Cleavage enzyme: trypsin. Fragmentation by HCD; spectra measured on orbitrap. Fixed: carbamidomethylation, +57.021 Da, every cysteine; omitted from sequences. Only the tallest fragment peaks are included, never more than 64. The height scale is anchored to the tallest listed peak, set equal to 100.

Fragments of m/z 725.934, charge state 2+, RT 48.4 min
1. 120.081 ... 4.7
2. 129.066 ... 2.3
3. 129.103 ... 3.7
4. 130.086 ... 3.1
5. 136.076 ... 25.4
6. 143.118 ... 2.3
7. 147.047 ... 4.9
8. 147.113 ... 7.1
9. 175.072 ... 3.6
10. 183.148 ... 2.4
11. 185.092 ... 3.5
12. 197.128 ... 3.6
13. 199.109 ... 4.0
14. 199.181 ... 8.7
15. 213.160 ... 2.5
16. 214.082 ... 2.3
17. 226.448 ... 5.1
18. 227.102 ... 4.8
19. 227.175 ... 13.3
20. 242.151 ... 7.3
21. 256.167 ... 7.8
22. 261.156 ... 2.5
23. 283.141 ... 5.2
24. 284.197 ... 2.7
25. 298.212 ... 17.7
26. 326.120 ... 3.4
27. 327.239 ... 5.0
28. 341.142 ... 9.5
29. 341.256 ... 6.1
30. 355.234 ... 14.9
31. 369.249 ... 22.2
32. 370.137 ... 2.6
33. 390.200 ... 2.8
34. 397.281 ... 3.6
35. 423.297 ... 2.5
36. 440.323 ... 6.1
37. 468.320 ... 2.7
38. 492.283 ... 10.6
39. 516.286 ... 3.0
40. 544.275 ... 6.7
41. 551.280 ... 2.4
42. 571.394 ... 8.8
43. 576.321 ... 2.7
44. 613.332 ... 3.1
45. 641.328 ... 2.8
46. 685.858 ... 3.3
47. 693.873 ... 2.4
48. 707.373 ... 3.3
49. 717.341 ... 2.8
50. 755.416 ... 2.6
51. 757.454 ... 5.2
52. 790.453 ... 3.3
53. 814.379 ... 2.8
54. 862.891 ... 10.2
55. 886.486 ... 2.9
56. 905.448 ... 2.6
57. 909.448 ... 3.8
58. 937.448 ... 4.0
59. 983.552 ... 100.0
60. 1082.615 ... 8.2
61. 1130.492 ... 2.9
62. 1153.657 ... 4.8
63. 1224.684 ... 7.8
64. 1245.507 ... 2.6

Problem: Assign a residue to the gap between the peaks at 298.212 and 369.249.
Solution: Gap of 71.037 observed, consistent with residue mass 71.037 for alanine (A).

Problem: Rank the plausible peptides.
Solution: LLAAVPEADALLVR
Est. probability: 0.99

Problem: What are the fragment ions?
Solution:
* 197.128 = internal-VP
* 199.109 = internal-PE-CO
* 199.181 = a2
* 213.160 = internal-LV
* 227.102 = internal-PE
* 227.175 = b2
* 242.151 = internal-AAV
* 256.167 = internal-LAA
* 298.212 = b3
* 341.256 = a4
* 355.234 = internal-LAAV
* 369.249 = b4
* 397.281 = internal-ALLV
* 440.323 = a5
* 468.320 = b5
* 492.283 = y9^2+
* 571.394 = y5
* 757.454 = y7
* 886.486 = y8
* 983.552 = y9
* 1082.615 = y10
* 1153.657 = y11
* 1224.684 = y12

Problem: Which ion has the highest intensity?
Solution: m/z 983.552 corresponds to y9, i.e. the last 9 residues (PEADALLVR), charge 1+.

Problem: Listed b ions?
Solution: b2, b3, b4 and b5.

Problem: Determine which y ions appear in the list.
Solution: y5, y7, y8, y9, y10, y11 and y12.

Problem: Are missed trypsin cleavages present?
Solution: No.